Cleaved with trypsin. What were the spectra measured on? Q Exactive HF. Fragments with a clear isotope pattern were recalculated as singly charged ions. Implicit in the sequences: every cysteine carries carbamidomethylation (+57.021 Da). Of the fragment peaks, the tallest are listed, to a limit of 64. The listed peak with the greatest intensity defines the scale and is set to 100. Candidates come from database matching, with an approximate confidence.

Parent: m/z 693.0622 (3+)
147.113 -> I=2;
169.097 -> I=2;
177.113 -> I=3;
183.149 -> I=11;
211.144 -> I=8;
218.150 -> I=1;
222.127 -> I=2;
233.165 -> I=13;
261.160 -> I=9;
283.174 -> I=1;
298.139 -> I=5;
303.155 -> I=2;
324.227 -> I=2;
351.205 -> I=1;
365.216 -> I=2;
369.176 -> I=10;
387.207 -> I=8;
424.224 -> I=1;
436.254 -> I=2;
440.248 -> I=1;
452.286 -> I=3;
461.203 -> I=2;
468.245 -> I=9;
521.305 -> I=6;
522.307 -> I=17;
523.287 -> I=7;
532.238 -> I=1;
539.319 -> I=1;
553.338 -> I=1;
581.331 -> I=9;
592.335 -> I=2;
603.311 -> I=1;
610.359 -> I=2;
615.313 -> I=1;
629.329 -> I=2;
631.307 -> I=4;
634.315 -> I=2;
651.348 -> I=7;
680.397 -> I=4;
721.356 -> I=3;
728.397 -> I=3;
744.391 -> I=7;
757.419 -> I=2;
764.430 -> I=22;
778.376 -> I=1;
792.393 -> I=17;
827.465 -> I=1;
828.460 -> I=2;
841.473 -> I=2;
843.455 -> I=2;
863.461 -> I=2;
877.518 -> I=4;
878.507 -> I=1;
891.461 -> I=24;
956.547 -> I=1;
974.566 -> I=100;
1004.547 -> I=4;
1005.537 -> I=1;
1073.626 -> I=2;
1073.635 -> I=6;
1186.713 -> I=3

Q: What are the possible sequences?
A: FIYPAEAVLVPILQSAFAK (0.99)

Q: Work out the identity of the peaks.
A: 147.113 y1, 218.150 y2, 365.216 y3, 436.254 y4, 523.287 y5, 651.348 y6, 764.430 y7, 877.518 y8, 974.566 y9, 1073.635 y10, 1186.713 y11, 261.160 b2, 424.224 b3, 721.356 b6, 792.393 b7, 891.461 b8, 1004.547 b9, 634.315 y6-NH3, 233.165 a2, 863.461 a8, 169.097 internal PA, 183.149 internal PI-CO, 211.144 internal PI, 298.139 internal PAE, 324.227 internal PIL, 369.176 internal PAEA, 452.286 internal PILQ, 461.203 internal YPAE, 468.245 internal PAEAV, 539.319 internal PILQS, 581.331 internal PAEAVL, 610.359 internal PILQSA

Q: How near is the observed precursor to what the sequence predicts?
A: Using the theoretical m/z of 693.0626, one obtains an error of -0.6 ppm.

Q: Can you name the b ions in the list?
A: b2, b3, b6, b7, b8 and b9.

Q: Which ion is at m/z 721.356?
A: m/z 721.356 represents b6, namely the first 6 residues (FIYPAE), charge 1+.